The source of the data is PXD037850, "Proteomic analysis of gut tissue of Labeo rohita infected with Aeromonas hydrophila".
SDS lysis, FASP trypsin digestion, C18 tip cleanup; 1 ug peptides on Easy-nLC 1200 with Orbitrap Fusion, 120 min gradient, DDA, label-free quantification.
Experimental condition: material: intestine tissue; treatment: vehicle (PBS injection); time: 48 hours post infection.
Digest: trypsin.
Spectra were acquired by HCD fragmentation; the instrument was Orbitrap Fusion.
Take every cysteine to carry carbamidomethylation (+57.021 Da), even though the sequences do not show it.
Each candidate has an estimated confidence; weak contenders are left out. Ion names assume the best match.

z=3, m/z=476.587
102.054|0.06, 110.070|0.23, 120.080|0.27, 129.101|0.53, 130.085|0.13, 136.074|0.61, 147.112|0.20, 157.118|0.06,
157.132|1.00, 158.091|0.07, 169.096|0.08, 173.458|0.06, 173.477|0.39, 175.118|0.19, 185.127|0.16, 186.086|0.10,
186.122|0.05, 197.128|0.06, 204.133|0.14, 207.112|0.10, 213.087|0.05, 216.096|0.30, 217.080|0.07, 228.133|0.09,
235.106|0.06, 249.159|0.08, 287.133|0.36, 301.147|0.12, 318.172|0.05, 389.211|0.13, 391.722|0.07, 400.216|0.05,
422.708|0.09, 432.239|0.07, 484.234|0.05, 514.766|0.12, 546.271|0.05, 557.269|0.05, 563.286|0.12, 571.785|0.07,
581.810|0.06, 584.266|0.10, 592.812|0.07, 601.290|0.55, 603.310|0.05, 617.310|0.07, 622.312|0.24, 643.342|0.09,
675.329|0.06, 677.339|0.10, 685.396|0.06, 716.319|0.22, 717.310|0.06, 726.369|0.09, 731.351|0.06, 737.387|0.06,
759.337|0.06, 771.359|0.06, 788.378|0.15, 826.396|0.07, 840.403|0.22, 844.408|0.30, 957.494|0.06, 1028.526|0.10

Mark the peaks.
  147.11 y1
  204.13 y2
  318.17 y3
  389.21 y4
  601.29 y6
  301.15 y6^2
  716.32 y7
  844.41 y8
  422.71 y8^2
  957.49 y9
  1028.53 y10
  514.77 y10^2
  571.79 y11^2
  622.31 y12^2
  185.13 b2
  400.22 b4
  129.10 y1-H2O
  130.09 y1-NH3
  186.12 y2-H2O
  584.27 y6-NH3
  826.40 y8-H2O
  157.13 a2
  158.09 internal NA-CO
  186.09 internal NA
  213.09 internal DP
  216.10 internal TN
  287.13 internal TNA

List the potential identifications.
{"AITNAIKDPDANGK": "99%"}

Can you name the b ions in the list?
b2 and b4.

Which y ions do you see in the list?
y1, y2, y3, y4, y6, y7, y8, y9, y10, y11 and y12.